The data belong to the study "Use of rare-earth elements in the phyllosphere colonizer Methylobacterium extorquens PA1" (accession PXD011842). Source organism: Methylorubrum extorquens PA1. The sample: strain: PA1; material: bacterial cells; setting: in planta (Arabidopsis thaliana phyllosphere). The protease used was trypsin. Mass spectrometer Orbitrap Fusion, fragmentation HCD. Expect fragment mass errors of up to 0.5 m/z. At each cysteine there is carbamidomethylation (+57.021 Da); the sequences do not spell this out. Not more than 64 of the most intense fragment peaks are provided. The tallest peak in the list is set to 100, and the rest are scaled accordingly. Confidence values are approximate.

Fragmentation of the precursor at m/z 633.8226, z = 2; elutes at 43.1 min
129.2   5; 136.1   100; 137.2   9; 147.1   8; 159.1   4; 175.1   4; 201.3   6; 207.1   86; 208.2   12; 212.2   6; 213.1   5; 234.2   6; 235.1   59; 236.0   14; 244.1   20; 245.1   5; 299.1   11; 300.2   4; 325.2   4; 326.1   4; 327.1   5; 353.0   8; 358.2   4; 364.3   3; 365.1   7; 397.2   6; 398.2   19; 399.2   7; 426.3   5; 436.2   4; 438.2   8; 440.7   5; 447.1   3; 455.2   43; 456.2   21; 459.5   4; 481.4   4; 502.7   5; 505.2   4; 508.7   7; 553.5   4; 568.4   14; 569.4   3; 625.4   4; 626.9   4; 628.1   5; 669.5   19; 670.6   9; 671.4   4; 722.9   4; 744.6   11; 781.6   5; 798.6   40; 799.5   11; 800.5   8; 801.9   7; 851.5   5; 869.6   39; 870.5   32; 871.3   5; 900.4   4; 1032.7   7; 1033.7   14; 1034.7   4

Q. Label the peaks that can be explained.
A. 147.1: y1 | 244.1: y2 | 358.2: y3 | 455.2: y4 | 568.4: y5 | 669.5: y6 | 798.6: y7 | 869.6: y8 | 1032.7: y9 | 235.1: b2 | 398.2: b3 | 438.2: y4-NH3 | 851.5: y8-H2O | 207.1: a2 | 136.1: imm Y | 399.2: b3 isotope | 569.4: y5 isotope | 670.6: y6 isotope | 799.5: y7 isotope

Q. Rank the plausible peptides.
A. {"AYYAETLPNPK": "99%"}

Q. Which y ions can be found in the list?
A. y1, y2, y3, y4, y5, y6, y7, y8 and y9.

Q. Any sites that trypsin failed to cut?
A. It has none.

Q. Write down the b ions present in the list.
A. b2 and b3.